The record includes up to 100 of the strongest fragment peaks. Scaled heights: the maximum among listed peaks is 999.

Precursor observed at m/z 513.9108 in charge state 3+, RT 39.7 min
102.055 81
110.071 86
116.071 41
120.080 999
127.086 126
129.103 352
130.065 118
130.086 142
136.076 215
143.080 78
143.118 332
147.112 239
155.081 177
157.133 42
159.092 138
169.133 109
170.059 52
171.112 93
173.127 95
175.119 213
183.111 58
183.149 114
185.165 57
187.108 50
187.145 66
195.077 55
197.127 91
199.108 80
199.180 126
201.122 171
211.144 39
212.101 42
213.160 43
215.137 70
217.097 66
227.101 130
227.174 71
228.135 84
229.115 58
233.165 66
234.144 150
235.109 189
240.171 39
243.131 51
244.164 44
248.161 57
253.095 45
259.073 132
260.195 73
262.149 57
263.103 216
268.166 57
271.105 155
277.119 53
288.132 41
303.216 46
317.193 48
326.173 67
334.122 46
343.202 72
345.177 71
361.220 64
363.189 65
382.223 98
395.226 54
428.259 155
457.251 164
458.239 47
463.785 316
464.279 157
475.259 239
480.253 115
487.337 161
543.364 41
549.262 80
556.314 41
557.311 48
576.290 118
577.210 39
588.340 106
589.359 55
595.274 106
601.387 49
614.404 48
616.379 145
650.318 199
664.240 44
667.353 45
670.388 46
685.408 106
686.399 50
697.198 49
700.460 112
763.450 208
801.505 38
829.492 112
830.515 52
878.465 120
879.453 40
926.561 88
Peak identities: 147.112 [y1 +K], 234.144 [y2 +S], 363.189 [y3 +E], 549.262 [y4 +W], 650.318 [y5 +T], 334.122 [b2 +WM(+15.99)], 577.210 [b4 +QD], 664.240 [b5 +S], 129.103 [y1-H2O], 130.086 [y1-NH3], 345.177 [y3-H2O], 102.055 [imm. E], 159.092 [imm. W]
Interpretation: WM(+15.99)QDSLITWESK, probability 0.90
Calculated monoisotopic mass: 1538.7075 Da; Precursor error: +2.0 ppm; Cleavages seen: 8 of 11; Neutral mass: 1538.711 Da

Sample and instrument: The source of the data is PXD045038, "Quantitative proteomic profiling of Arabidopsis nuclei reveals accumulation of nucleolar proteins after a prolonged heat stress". Source organism: Arabidopsis thaliana. The proteins had been digested by trypsin. Spectrometer: Q Exactive Plus.